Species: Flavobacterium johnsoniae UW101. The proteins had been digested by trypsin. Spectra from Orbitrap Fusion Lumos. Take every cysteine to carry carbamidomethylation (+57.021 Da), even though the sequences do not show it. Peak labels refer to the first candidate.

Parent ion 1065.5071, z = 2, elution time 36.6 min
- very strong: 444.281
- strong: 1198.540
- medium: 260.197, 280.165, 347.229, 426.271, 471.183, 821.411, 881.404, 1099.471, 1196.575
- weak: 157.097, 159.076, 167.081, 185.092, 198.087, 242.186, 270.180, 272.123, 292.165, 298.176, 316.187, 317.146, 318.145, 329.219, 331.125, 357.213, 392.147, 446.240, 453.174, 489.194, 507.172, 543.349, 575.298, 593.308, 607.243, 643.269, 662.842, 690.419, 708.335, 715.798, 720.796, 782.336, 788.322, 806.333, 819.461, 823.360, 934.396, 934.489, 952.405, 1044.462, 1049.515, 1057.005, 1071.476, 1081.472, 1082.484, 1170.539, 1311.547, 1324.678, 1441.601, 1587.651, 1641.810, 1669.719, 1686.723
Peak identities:
260.197  y2
347.229  y3
444.281  y4
543.349  y5
690.419  y6
819.461  y7
934.489  y8
1049.515  y9
1196.575  y10
1324.678  y11
662.842  y11^2
1641.810  y14
821.411  y14^2
159.076  b2
317.146  b4
489.194  b6
643.269  b8
806.333  b9
1311.547  b13
720.796  b14^2
1587.651  b15
1686.723  b16
242.186  y2-H2O
329.219  y3-H2O
426.271  y4-H2O
198.087  b3-H2O
471.183  b6-H2O
788.322  b9-H2O
157.097  int(PS-CO)
167.081  int(PS-H2O)
185.092  int(PS)
280.165  int(PSL-H2O)
292.165  int(YK)
298.176  int(PSL)
318.145  int(PGY)
331.125  int(GTGD)
392.147  int(DEF)
446.240  int(PGYK)
507.172  int(FDDE)
593.308  int(PGYKF)
708.335  int(PGYKFD)
What it could be:
1. GTGTGDPGYKFDDEFVPSLK (confident)
Mods: none
Chemical formula: C96H140N22O33
Share of listed intensity explained: 72%
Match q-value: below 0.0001
Protein match: Peptidyl-prolyl cis-trans isomerase (Fjoh_2191, A5FHU6)
Species: Flavobacterium johnsoniae
Residues the ladder does not order: G1-T2, G3-T4, G5-D6, P7-G8, L19-K20